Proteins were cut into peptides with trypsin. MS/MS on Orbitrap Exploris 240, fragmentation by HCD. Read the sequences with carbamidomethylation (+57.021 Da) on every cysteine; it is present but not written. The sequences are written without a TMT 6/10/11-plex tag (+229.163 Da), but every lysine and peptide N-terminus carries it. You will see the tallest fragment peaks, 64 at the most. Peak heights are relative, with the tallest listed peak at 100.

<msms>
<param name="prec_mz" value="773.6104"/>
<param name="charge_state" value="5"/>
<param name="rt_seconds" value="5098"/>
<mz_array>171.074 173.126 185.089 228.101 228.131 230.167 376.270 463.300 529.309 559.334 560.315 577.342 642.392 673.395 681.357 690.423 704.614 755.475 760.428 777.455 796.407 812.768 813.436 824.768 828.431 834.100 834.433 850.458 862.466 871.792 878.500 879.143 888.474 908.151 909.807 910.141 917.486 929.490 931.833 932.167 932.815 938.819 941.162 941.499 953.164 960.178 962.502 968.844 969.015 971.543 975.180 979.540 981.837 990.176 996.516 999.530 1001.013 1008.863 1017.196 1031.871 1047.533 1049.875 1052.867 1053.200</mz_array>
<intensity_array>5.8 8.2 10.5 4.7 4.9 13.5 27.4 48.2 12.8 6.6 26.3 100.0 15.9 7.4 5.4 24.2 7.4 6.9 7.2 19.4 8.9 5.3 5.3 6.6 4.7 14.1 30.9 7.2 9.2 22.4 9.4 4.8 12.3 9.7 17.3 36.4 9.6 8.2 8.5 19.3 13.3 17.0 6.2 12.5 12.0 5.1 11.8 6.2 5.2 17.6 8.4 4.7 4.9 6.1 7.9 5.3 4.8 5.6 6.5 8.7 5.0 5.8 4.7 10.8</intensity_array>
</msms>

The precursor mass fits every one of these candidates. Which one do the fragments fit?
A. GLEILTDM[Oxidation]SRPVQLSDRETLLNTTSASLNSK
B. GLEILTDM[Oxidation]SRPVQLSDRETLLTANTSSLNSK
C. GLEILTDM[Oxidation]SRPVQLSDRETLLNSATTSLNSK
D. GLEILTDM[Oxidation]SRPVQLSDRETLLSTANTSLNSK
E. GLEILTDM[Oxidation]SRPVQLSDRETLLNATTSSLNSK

Option C, GLEILTDM[Oxidation]SRPVQLSDRETLLNSATTSLNSK. The number of matched b and y ions is 15 for A, 14 for B, 18 for C, 15 for D and 15 for E.

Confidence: 0.99
Ion assignments: 577.342 (y3) | 463.300 (y2) | 910.141 (b22^3 13C) | 834.433 (b13-H2O^2) | 376.270 (y1) | 560.315 (y3-NH3) | 690.423 (y4) | 871.792 (b21^3) | 777.455 (y5) | 971.543 (b7) | 909.807 (b22^3) | 938.819 (b23^3) | 642.392 (b4) | 834.100 (b20^3) | 230.167 (whole tag) | 529.309 (b3) | 962.502 (b24^3) | 878.500 (y6) | 796.407 (b19^3) | 673.395 (y4-NH3) | 760.428 (y5-NH3) | 755.475 (b5) | 559.334 (y3-H2O) | 681.357 (b10^2) | 228.131 (int VQ) | 1001.013 (b16^2) | 979.540 (y7)